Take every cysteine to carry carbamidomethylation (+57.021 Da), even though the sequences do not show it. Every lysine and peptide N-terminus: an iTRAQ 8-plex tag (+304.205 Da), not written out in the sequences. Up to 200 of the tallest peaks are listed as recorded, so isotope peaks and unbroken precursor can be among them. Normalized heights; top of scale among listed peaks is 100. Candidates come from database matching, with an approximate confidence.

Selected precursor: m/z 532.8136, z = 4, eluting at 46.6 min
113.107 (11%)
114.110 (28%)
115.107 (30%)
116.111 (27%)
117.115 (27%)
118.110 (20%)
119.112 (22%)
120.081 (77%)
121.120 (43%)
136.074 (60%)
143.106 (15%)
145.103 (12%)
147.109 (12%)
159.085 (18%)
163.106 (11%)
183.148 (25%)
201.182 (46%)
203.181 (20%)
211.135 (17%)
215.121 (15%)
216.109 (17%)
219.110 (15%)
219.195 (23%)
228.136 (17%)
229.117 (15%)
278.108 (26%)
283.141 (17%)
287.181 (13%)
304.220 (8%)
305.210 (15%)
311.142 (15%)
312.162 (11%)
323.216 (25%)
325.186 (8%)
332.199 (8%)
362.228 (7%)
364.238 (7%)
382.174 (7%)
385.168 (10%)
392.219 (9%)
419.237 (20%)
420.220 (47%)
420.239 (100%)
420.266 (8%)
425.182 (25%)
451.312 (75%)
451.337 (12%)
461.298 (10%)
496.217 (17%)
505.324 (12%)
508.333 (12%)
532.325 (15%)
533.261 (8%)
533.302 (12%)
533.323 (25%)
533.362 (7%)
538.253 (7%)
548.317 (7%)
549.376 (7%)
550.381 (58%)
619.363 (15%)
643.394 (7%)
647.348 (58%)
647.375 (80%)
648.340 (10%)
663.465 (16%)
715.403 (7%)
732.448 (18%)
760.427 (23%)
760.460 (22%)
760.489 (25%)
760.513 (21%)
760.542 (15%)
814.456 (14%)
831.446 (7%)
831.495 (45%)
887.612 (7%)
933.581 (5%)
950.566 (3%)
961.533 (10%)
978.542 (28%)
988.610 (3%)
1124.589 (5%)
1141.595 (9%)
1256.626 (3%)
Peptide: DINIAFYNLPIVK [confident]
Modified residues: only the fixed ones
Elemental formula: C87[13C]14H162N22[15N]2O25
Calculated monoisotopic mass: 2127.2553 Da
Explained intensity: 56%
Bonds covered: 10 of 12
Precursor neutral mass: 2127.225 Da
Matched peaks:
reporter ion 113.107
reporter ion 114.110
reporter ion 115.107
reporter ion 116.111
reporter ion 117.115
reporter ion 118.110
reporter ion 119.112
reporter ion 121.120
Y immonium 136.074
int. AF 219.110
int. IN 228.136
int. YN 278.108
int. FY-CO 283.141
cleaved tag 305.210
int. FY 311.142
int. NLP 325.186
int. IAF 332.199
int. AFY 382.174
b1 420.239
int. FYN 425.182
y1 451.312
int. AFYN 496.217
a2 505.324
int. FYNL 538.253
y2 550.381
a3 619.363
b3 647.375
y3 663.465
a4 732.448
b4 760.460
y4 760.513
b5-NH3 814.456
b5 831.495
a6 950.566
b6-NH3 961.533
b6 978.542
b7-NH3 1124.589
b7 1141.595

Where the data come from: Sample species: Arachis hypogaea. The sample: run type: fraction series; material: shell; extract: high-pH reversed-phase peptide fraction; itraq channels: mixed treatment conditions. The proteins were cleaved with trypsin. Instrument of acquisition: TripleTOF 5600.